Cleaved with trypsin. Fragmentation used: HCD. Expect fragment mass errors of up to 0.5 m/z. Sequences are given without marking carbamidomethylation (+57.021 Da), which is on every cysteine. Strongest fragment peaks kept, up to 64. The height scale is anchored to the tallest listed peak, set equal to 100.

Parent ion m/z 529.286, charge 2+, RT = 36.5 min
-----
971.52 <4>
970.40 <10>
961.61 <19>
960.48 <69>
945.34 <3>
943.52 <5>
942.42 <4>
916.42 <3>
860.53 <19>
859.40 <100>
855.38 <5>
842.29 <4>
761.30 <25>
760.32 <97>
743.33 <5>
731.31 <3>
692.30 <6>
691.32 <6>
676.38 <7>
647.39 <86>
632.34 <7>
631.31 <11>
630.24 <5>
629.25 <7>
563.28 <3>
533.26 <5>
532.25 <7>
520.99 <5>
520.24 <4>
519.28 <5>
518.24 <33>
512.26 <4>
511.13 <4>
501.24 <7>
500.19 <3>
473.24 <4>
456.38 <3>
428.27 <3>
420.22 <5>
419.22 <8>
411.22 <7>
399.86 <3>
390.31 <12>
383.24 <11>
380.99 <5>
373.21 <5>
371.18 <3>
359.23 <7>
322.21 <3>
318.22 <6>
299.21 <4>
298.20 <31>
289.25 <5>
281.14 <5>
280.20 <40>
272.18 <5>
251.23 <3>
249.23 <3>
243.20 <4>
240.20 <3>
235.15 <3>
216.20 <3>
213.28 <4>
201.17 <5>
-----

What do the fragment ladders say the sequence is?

Converting the precursor at m/z 529.286 (2+) to neutral mass gives 1056.557 Da.

For the y series, read from the C-terminus and start from water plus a proton (19.018):
y2 289.25: +270.23 = a gap that may be N + R (this step gives no order)
y3 390.31: +101.06 = T
y4 518.24: +127.93 = K/Q
y5 647.39: +129.15 = E
y6 760.32: +112.93 = L/I
y7 859.40: +99.08 = V
y8 960.48: +101.08 = T
Gap from the last y ion to MH+: 97.08 = P

Reading the b ions from the N-terminus, with a proton (1.007) as the start:
b? 298.20: +297.19 = a gap that may be C(+57.02) + H (this step gives no order)
b? 411.22: +113.02 = L/I

Putting the steps together: PTVLE(K/Q)T<gap 270.23>. This is not a full sequence. L = Leu or Ile.

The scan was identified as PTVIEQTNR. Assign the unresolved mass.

NR weighs 270.144, for the gap of 270.23.
Peptide mass: 1056.556 Da (calculated).

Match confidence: 0.99
Annotated peaks:
859.40 y7
760.32 y6
647.39 y5
960.48 y8
280.20 b3-18
518.24 y4
298.20 b3
761.30 y6 13C
860.53 y7 13C
961.61 y8 13C
390.31 y3
383.24 a4
501.24 y4-17
411.22 b4
629.25 y5-18
519.28 y4 13C
743.33 y6-17
272.18 y2-17
943.52 y8-17
373.21 y3-17
289.25 y2
942.42 y8-18
512.26 a5
500.19 y4-18